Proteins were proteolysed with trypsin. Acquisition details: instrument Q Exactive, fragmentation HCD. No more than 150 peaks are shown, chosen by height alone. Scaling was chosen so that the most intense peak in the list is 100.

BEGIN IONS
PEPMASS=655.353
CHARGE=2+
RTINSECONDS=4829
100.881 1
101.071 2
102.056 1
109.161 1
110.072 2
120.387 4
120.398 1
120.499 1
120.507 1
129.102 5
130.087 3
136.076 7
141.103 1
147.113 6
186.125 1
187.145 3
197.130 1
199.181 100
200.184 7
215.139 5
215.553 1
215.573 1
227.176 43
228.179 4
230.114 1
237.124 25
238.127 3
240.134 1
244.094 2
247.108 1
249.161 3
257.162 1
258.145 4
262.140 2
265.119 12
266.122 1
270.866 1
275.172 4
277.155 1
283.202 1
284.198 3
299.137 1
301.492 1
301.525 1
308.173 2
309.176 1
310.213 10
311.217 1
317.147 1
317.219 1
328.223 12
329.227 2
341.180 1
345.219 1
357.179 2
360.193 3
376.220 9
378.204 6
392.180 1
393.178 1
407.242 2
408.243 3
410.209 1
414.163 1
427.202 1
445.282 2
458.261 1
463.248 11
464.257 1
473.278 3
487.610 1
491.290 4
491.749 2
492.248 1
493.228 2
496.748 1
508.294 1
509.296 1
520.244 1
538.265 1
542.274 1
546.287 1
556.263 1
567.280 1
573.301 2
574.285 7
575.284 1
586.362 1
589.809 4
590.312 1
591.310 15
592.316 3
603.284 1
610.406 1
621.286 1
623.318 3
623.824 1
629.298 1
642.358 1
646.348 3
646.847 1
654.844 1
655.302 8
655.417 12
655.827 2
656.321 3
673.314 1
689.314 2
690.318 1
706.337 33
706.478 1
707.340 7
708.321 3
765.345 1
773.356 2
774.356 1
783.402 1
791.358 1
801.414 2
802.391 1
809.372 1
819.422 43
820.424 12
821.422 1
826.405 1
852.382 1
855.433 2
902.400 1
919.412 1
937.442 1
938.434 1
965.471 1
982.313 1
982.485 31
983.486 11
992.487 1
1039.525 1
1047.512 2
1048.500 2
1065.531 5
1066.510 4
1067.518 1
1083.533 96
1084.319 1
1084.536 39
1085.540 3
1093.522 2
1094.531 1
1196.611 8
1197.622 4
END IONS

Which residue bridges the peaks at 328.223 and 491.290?
The gap amounts to 163.067; the matching residue is tyrosine (Y) at residue mass 163.063.

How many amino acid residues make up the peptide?
It contains 11 residues.

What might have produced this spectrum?
1. IITYLDQSTQK [99%]

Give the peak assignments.
199.181: a2+, 1083.533: y9+, 819.422: y7+, 227.176: b2+, 1084.536: y9+ 13C, 706.337: y6+, 982.485: y8+, 237.124: internal TY-CO, 591.310: y5+, 265.119: internal TY, 328.223: b3+, 820.424: y7+ 13C, 983.486: y8+ 13C, 463.248: y4+, 310.213: b3-H2O+, 376.220: y3+, 1196.611: y10+, 574.285: y5-NH3+, 200.184: a2+ 13C, 136.076: Imm-Y, 707.340: y6+ 13C, 147.113: y1+, 378.204: internal ITY, 129.102: y1-H2O+, 215.139: internal IT, 1065.531: y9-H2O+, 1066.510: y9-NH3+, 228.179: b2+ 13C, 1197.622: y10+ 13C, 589.809: y10-H2O++, 491.290: b4+, 258.145: y2-NH3+, 275.172: y2+, 130.087: y1-NH3+, 473.278: b4-H2O+, 360.193: internal ITY-H2O, 592.316: y5+ 13C, 646.348: p-H2O++, 187.145: internal IT-CO, 1085.540: y9+ 13C2, 249.161: internal YL-CO, 238.127: internal TY-CO 13C, 244.094: internal DQ, 573.301: y5-H2O+, 357.179: internal LDQ, 101.071: Imm-Q, 329.227: b3+ 13C, 491.749: y8++, 801.414: y7-H2O+, 689.314: y6-NH3+, 493.228: internal TYLD, 247.108: internal TY-H2O, 690.318: y6-NH3+ 13C, 230.114: internal TQ, 802.391: y7-NH3+, 299.137: internal QST-H2O, 277.155: internal YL, 311.217: b3-H2O+ 13C, 590.312: y10-H2O++ 13C, 1067.518: y9-NH3+ 13C, 575.284: y5-NH3+ 13C, 257.162: y2-H2O+, 646.847: p-H2O++ 13C, 821.422: y7+ 13C2, 542.274: y9++, 586.362: b5-H2O+, 317.147: internal QST, 197.130: internal IT-H2O, 492.248: y8++ 13C, 520.244: internal YLDQ, 266.122: internal TY 13C, 392.180: internal YLD

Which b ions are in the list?
b2, b3 and b4.

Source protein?
Cullin-4B (CUL4B, A0A8V0YLW8, Gallus gallus), residues 365 to 375.

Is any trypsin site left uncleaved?
None were missed.